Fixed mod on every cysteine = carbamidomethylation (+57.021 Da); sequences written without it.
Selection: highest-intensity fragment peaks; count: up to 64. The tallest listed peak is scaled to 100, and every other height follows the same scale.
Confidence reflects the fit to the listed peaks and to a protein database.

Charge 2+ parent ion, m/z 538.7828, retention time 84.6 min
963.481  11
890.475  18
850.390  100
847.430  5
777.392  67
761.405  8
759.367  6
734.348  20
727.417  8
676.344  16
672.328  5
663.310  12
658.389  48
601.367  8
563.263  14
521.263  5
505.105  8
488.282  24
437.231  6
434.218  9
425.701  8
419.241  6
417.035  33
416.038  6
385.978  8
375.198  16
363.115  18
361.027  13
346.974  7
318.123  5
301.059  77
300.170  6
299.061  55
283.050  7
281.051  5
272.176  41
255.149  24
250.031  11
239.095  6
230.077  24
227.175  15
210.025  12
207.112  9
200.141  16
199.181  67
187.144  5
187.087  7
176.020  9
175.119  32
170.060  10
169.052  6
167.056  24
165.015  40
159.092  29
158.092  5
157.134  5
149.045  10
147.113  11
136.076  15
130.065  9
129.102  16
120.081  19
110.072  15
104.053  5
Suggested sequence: WLTLEVCR [secure]
Molecular formula: C48H77N13O13S | Theoretical neutral mass: 1075.5485 Da | Error: +2.4 ppm | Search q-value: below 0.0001 | Neutral mass: 1075.551 Da
Peaks accounted for: 158.09 y1-NH3; 159.09 imm W; 175.12 y1; 272.18 a2; 300.17 b2; 318.12 y2-NH3; 434.22 y3; 437.23 y7-NH3++; 563.26 y4; 676.34 y5; 777.39 y6; 890.48 y7

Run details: Sample organism: Homo sapiens. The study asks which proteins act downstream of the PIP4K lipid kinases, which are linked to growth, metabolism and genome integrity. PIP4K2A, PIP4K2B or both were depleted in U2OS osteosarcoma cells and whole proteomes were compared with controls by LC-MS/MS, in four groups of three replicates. Conditions of this sample: strain: U2OS; material: cells. Protein digestion was performed with trypsin. Spectra were acquired on Q Exactive.